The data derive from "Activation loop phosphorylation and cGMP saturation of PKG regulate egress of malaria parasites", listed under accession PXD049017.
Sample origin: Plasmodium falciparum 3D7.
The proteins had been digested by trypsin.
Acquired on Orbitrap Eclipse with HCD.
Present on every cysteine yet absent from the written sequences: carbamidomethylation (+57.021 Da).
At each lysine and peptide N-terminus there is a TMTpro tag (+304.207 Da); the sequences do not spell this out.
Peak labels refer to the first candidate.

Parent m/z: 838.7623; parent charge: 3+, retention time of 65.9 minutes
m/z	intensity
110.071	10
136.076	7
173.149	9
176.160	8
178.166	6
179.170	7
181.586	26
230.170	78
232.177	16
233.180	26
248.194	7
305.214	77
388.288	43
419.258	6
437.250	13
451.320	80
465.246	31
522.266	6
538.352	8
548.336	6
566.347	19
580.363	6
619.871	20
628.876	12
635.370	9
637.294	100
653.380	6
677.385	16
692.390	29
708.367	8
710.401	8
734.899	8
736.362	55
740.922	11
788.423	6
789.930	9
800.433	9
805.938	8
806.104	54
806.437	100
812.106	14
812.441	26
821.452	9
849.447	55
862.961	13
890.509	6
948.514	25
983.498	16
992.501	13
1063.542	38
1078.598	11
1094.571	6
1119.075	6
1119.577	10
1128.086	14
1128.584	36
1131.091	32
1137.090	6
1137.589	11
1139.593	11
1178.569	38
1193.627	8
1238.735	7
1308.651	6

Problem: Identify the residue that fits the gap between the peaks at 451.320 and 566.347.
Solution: The spacing of 115.027 matches aspartate (D), whose residue mass is 115.027.

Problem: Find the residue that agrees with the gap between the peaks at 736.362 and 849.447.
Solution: Difference 113.085, in line with leucine or isoleucine (L/I) (residue mass 113.084).

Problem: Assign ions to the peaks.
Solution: 451.320 y_1 +K | 566.347 y_2 +D | 465.246 b_1 +C | 522.266 b_2 +G | 637.294 b_3 +D | 736.362 b_4 +V | 849.447 b_5 +I | 948.514 b_6 +V | 1063.542 b_7 +D | 1178.569 b_8 +D | 805.938 b_9²⁺ +K | 862.961 b_10²⁺ +N | 548.336 y_2-H2O | 635.370 y_3-H3PO4 | 692.390 y_4-H3PO4 | 806.437 y_5-H3PO4 | 1238.735 y_6-H3PO4 | 619.871 y_6-H3PO4²⁺ | 677.385 y_7-H3PO4²⁺ | 734.899 y_8-H3PO4²⁺ | 890.509 y_11-H3PO4²⁺ | 983.498 b_13-H3PO4²⁺ | 437.250 a_1 | 708.367 a_4 | 821.452 a_5 | 806.104 prec-H3PO4³⁺ | 305.214 cleaved tag

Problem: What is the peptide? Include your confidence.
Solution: CGDVIVDDKNGS[Phospho]DK
Confidence: near certain, 99%

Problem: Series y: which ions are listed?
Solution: y1 and y2.